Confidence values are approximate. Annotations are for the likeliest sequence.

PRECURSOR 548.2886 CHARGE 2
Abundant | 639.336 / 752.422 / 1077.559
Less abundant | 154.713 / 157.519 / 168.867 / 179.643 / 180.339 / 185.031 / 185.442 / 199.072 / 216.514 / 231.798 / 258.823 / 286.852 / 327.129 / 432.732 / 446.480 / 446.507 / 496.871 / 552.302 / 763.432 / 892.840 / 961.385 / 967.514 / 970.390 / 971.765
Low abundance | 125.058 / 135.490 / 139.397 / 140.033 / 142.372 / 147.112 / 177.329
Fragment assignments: 147.11 y1, 199.07 b2-NH3, 327.13 b3-NH3, 552.30 y4, 639.34 y5, 752.42 y6, 967.51 y8
Suggested sequence: QSQLSYLEK, very high
Modified residues: none; Elemental formula: C48H78N12O17; Theoretical neutral mass: 1094.5608 Da; Share of listed intensity explained: 31%; Bond coverage: 5 of 8; Order not shown by the fragments: S2-Q3, Y6-E8

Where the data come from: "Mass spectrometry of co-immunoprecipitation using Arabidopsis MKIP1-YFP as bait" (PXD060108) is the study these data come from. The sample was taken from Arabidopsis thaliana. Co-immunoprecipitation with anti-YFP beads coupled to shotgun proteomics was used to identify proteins bound to the plastid protein MKIP1 in Arabidopsis lines expressing MKIP1-YFP, with untransformed wild-type (Col-0) plants as controls. Three independent experiments with multiple replicate plants were analysed separately. The sample: strain: Col-0; extract: anti-YFP co-immunoprecipitate. For digestion, trypsin was used. Spectra were acquired on Q Exactive. Processing: isotope clusters collapsed and converted to charge 1; other peaks left as measured.